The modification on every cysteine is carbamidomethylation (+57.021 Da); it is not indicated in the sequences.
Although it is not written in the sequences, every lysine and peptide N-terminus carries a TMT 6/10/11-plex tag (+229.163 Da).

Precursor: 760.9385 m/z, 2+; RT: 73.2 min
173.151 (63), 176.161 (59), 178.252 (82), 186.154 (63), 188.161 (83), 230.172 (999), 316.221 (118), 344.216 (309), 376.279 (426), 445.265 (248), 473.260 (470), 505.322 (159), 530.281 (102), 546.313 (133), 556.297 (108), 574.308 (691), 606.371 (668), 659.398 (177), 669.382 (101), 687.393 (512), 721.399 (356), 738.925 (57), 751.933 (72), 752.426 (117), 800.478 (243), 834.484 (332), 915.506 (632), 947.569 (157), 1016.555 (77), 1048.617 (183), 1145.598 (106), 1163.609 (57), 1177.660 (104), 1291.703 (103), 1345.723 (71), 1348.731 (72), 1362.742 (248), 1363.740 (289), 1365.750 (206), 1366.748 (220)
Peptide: NETIIDTEK 0.99
Precursor mass error: +8.2 ppm | Share of listed intensity explained: 81% | Backbone bonds with an ion: 8 of 8 | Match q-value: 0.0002 | Protein's organism: Desulfitobacterium hafniense | Residues the ladder does not order: none
Annotated peaks: whole tag = 230.172; a1 = 316.221; b1 = 344.216; y1 = 376.279; a2 = 445.265; b2 = 473.260; y2 = 505.322; a3 = 546.313; b3-H2O = 556.297; b3 = 574.308; y3 = 606.371; a4 = 659.398; b4-H2O = 669.382; b4 = 687.393; y4 = 721.399; p-H2O 2+ = 751.933; p-NH3 2+ = 752.426; b5 = 800.478; y5 = 834.484; b6 = 915.506; y6 = 947.569; b7 = 1016.555; y7 = 1048.617; b8 = 1145.598; y8 = 1177.660

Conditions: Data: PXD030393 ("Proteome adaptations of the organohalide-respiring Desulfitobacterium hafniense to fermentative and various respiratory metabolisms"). Biological source: Desulfitobacterium hafniense DCB-2. Sample conditions: strain: DCB-2; material: cells; extract: OFF-Gel peptide fraction; fraction: 01. The protease here was trypsin. MS instrument: Orbitrap Fusion Lumos | fragmentation: HCD.